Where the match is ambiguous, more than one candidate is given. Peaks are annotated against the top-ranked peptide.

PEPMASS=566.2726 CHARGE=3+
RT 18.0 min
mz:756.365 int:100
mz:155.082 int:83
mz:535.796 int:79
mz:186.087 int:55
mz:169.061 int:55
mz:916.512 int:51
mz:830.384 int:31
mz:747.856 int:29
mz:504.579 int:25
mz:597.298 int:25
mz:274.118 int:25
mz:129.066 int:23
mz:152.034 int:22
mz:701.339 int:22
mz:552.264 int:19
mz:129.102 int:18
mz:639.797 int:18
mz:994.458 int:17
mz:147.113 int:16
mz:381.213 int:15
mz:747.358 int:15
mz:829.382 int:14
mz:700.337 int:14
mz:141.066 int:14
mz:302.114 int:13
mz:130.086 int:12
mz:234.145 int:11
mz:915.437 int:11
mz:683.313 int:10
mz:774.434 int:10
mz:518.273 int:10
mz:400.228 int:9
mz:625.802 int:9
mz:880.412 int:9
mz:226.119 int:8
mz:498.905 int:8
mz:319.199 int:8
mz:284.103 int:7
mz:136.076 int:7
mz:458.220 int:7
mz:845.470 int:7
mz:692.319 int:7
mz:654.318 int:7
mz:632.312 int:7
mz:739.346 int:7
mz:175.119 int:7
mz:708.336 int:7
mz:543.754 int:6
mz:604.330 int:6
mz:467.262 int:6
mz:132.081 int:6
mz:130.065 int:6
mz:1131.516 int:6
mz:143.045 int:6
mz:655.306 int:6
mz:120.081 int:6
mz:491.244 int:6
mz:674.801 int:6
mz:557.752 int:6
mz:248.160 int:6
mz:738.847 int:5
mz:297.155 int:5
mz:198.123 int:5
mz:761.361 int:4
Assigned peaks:
y1 +K 147.113
y2 +S 234.145
y3 +F 381.213
y4 +H 518.273
y5 +N 632.312
y6 +E 761.361
y8 +GP 915.437
y8++ 458.220
y13++ 756.365
y13+++ 504.579
b2 +GQ 186.087
y1-H2O 129.102
y1-NH3 130.086
y13-H2O++ 747.358
y13-NH3++ 747.856
b2-NH3 169.061
int. PIRDD 597.298
int. PIRDDG 654.318
imm. F 120.081
Assignment: GQPIRDDGPENHFSK [99%]
Modifications: none
Chemical formula: C72H109N23O25
Calculated monoisotopic mass: 1695.7965 Da
Error: -0.3 ppm
Bond coverage: 8 of 14
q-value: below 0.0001
Source protein: Phospho-N-acetylmuramoyl-pentapeptide-transferase (mraY, A1AZK6)
Protein positions: 54-68
Organism: Paracoccus denitrificans
Neutral mass: 1695.796 Da
Stretches of unproven order: G1-Q2, P3-D7, G8-P9

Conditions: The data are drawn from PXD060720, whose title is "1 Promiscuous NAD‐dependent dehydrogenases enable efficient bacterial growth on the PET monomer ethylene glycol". Organism: Paracoccus denitrificans SD1. Sample conditions: material: cells. Protease: trypsin. Mass spectrometer: Orbitrap Exploris 480. Fragmentation method: HCD.